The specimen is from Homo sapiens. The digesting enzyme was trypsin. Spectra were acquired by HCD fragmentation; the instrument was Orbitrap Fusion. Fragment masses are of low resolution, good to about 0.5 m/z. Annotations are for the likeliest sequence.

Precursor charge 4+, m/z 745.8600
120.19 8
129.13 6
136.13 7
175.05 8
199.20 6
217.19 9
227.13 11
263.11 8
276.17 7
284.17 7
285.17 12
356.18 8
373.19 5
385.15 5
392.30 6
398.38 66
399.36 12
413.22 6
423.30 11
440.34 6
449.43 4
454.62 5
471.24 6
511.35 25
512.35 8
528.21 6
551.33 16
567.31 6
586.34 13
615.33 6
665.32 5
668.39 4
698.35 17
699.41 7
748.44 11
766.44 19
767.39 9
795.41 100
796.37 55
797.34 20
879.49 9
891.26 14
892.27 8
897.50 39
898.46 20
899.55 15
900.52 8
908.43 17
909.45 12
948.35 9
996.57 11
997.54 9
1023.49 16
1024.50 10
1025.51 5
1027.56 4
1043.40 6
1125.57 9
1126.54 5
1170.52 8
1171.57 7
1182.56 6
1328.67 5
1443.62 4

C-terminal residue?
R, arginine.

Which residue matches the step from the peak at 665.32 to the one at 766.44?
A residue mass of 101.05, that of threonine (T), matches the observed gap of 101.12.

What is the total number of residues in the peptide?
The peptide is 26 residues long.

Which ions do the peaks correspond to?
175.05: y1, 276.17: y2, 285.17: b2, 398.38: b3 or y6^2, 423.30: y3, 449.43: b8^2, 511.35: b4, 512.35: b4 M+1, 551.33: y4, 665.32: b6, 698.35: y5, 699.41: y5 M+1, 748.44: b7-H2O, 766.44: b7, 767.39: b7 M+1, 795.41: y6, 796.37: y6 M+1, 879.49: b8-H2O, 897.50: b8, 898.46: b8 M+1, 908.43: y7, 909.45: y7 M+1, 996.57: b9, 997.54: b9 M+1, 1023.49: y8, 1024.50: y8 M+1, 1125.57: b10, 1126.54: b10 M+1, 1170.52: y9, 1171.57: y9 M+1, 1182.56: b11, 1328.67: y11, 1443.62: y12

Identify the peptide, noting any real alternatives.
FHLLPGTMVEGPEEDGTFDLPFQFTR 0.99